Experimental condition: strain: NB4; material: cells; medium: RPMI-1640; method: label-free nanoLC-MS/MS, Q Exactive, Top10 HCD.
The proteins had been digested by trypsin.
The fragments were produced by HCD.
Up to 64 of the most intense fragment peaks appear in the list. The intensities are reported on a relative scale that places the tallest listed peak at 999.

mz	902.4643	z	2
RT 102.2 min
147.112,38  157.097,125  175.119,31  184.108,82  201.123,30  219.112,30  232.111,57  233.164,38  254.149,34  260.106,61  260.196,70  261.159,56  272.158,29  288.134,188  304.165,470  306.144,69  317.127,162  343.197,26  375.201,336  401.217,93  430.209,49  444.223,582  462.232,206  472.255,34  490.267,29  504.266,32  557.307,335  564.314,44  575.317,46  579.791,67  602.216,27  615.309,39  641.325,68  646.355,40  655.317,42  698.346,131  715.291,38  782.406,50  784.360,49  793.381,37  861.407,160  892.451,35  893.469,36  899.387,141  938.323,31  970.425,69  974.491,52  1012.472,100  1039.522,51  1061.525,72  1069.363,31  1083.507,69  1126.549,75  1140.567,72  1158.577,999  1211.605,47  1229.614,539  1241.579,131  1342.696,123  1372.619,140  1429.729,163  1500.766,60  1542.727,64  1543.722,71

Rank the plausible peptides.
(carb)-IFASIAPSIYGHEDIK
Reliability: very strong

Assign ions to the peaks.
1158.58 y10, 444.22 b4-H2O, 1229.61 y11, 304.17 b2, 375.20 b3, 557.31 b5-H2O, 462.23 b4, 288.13 int(FAS-H2O), 861.41 y7, 698.35 y6, 157.10 b1, 1342.70 y12, 1061.53 y9, 1140.57 y10-H2O, 260.20 y2, 306.14 int(FAS), 641.33 y5, 579.79 y10++, 1500.77 y14, 974.49 y8, 1211.61 y11-H2O, 575.32 b5, 655.32 int(PSIYGH), 646.36 b6, 615.31 y11++, 147.11 y1, 254.15 int(ASI-H2O), 504.27 y4, 219.11 int(FA), 201.12 int(SI), 272.16 int(ASI), 343.20 int(ASIA)

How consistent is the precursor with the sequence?
Calculated m/z 902.4674 implies an error of -3.5 ppm.

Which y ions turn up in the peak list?
y1, y2, y4, y5, y6, y7, y8, y9, y10, y11, y12 and y14.

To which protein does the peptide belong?
DNA replication licensing factor MCM2 (MCM2, P49736), residues 477 to 492.

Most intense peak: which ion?
m/z 1158.577 is due to y10, that is, the last 10 residues (PSIYGHEDIK), charge 1+.